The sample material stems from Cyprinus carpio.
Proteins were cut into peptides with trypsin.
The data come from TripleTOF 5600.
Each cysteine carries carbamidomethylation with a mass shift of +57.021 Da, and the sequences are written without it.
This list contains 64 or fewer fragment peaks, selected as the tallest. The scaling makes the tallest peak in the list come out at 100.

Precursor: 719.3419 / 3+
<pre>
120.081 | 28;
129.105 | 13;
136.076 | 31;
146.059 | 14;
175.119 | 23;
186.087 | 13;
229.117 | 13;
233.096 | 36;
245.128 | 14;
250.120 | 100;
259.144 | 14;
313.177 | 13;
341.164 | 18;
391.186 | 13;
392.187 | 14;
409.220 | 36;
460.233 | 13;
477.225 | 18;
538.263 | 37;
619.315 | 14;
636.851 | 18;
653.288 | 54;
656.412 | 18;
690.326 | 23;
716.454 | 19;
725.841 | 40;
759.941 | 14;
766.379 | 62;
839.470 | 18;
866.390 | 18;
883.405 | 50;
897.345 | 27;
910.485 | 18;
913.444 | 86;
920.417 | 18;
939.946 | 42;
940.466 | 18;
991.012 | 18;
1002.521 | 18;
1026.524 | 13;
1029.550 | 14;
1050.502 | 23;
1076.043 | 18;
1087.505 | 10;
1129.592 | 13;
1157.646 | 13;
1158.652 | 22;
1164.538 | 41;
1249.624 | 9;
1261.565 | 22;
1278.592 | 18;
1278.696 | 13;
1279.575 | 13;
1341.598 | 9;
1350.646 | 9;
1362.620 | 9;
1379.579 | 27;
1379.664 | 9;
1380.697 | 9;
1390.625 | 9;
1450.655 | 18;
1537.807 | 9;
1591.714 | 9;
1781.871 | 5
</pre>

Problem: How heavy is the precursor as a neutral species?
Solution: In daltons, 2155.004, from (m/z − 1.00728) × 3.

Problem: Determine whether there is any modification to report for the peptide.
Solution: Nope.

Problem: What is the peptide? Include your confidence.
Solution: NYLDLSATNNHFIDEYAR - high, 99%

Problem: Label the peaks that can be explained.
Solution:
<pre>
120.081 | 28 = immonium F;
129.105 | 13 = ?;
136.076 | 31 = immonium Y;
146.059 | 14 = ?;
175.119 | 23 = y1;
186.087 | 13 = ?;
229.117 | 13 = internal LD;
233.096 | 36 = ?;
245.128 | 14 = ?;
250.120 | 100 = a2;
259.144 | 14 = ?;
313.177 | 13 = ?;
341.164 | 18 = ?;
391.186 | 13 = ?;
392.187 | 14 = y3-NH3;
409.220 | 36 = y3;
460.233 | 13 = ?;
477.225 | 18 = ?;
538.263 | 37 = y4;
619.315 | 14 = b5;
636.851 | 18 = ?;
653.288 | 54 = y5;
656.412 | 18 = ?;
690.326 | 23 = y11++;
716.454 | 19 = ?;
725.841 | 40 = y12++;
759.941 | 14 = ?;
766.379 | 62 = y6;
839.470 | 18 = ?;
866.390 | 18 = ?;
883.405 | 50 = y15++;
897.345 | 27 = ?;
910.485 | 18 = ?;
913.444 | 86 = y7;
920.417 | 18 = ?;
939.946 | 42 = y16++;
940.466 | 18 = ?;
991.012 | 18 = ?;
1002.521 | 18 = ?;
1026.524 | 13 = ?;
1029.550 | 14 = ?;
1050.502 | 23 = y8;
1076.043 | 18 = ?;
1087.505 | 10 = ?;
1129.592 | 13 = ?;
1157.646 | 13 = ?;
1158.652 | 22 = ?;
1164.538 | 41 = y9;
1249.624 | 9 = ?;
1261.565 | 22 = y10-NH3;
1278.592 | 18 = y10;
1278.696 | 13 = ?;
1279.575 | 13 = ?;
1341.598 | 9 = ?;
1350.646 | 9 = ?;
1362.620 | 9 = y11-NH3;
1379.579 | 27 = ?;
1379.664 | 9 = ?;
1380.697 | 9 = ?;
1390.625 | 9 = b12;
1450.655 | 18 = y12;
1537.807 | 9 = ?;
1591.714 | 9 = ?;
1781.871 | 5 = ?
</pre>